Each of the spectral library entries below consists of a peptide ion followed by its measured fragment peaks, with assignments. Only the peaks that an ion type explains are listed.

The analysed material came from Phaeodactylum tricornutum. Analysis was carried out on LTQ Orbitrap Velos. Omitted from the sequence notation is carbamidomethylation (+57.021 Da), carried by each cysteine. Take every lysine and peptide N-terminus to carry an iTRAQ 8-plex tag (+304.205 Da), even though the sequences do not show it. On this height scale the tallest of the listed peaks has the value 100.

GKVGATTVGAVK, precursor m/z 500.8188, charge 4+
<pre>
[129.102,5] "internal VG-CO"
[157.097,14] "internal VG"
[275.695,9] "y_2(2+)"
[397.767,12] "b_2(2+)"
[447.301,15] "b_3(2+)"
[451.315,100] "y_1"
[475.814,28] "b_4(2+)"
[511.330,24] "b_5(2+)"
[550.384,29] "y_2"
[552.850,23] "b_6-H2O(2+)"
[561.855,23] "b_6(2+)"
[603.375,48] "b_7-H2O(2+)"
[612.380,53] "b_7(2+)"
[621.423,5] "y_3"
[652.908,6] "b_8-H2O(2+)"
[661.913,12] "b_8(2+)"
[678.443,34] "y_4"
[681.419,6] "b_9-H2O(2+)"
[690.425,67] "b_9(2+)"
[725.943,21] "b_10(2+)"
</pre>
How sure: secure, 99%

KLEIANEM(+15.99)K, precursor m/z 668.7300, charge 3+
<pre>
[305.213,4] "whole tag"
[369.258,3] "b_1(2+)"
[425.798,2] "b_2(2+)"
[451.315,13] "y_1"
[490.322,14] "b_3(2+)"
[546.860,11] "b_4(2+)"
[582.382,11] "b_5(2+)"
[639.399,8] "b_6(2+)"
[647.400,100] "p-CH4SO(3+)"
[662.729,7] "p-H2O(3+)"
[663.061,17] "p-NH3(3+)"
[703.924,12] "b_7(2+)"
[727.395,3] "y_3"
[777.442,6] "b_8(2+)"
[841.438,5] "y_4"
[912.479,4] "y_5"
</pre>
How sure: secure, 99%

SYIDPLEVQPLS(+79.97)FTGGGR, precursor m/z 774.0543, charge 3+
<pre>
[101.071,4] "immonium Q"
[102.055,5] "immonium E"
[136.076,3] "immonium Y"
[175.119,2] "y_1"
[183.149,13] "internal PL-CO"
[201.124,4] "internal ID-CO"
[211.144,9] "internal PL"
[228.134,8] "internal VQ"
[229.119,3] "internal ID"
[332.164,3] "y_7-H3PO4(2+)"
[340.187,16] "internal PLE"
[346.184,8] "y_4"
[378.145,2] "internal PLS(+79.97)"
[388.708,3] "y_8-H3PO4(2+)"
[392.243,5] "b_1"
[437.233,14] "y_9-H3PO4(2+)"
[447.231,10] "y_5"
[477.216,2] "y_9-H2O(2+)"
[486.221,17] "y_9(2+)"
[541.244,3] "y_10-H2O(2+)"
[555.305,15] "b_2"
[594.300,10] "y_6"
[663.322,18] "y_7-H3PO4"
[668.390,17] "b_3"
[761.297,7] "y_7"
[765.411,3] "b_4-H2O"
[776.405,17] "y_8-H3PO4"
[783.417,99] "b_4"
[873.458,100] "y_9-H3PO4"
[880.469,9] "b_5"
[965.556,3] "a_6"
[971.435,20] "y_9"
[993.554,23] "b_6"
[1001.516,7] "y_10-H3PO4"
[1082.471,5] "y_10-NH3"
[1094.597,3] "a_7"
[1100.585,8] "y_11-H3PO4"
[1122.596,38] "b_7"
[1221.663,10] "b_8"
[1229.629,6] "y_12-H3PO4"
[1349.723,8] "b_9"
</pre>
How sure: secure, 99%

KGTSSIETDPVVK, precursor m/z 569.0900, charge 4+
<pre>
[102.055,3] "immonium E"
[169.133,12] "internal PV-CO"
[197.128,4] "internal PV"
[275.696,4] "y_2(2+)"
[369.255,3] "b_1(2+)"
[373.757,15] "y_4(2+)"
[451.317,33] "y_1"
[491.807,2] "b_4(2+)"
[526.321,6] "b_5-H2O(2+)"
[535.324,12] "b_5(2+)"
[550.384,49] "y_2"
[591.866,14] "b_6(2+)"
[649.456,6] "y_3"
[656.388,26] "b_7(2+)"
[697.907,8] "b_8-H2O(2+)"
[706.913,6] "b_8(2+)"
[746.509,7] "y_4"
[755.423,12] "b_9-H2O(2+)"
[764.425,100] "b_9(2+)"
[812.953,6] "b_10(2+)"
[862.485,5] "b_11(2+)"
</pre>
How sure: secure, 99%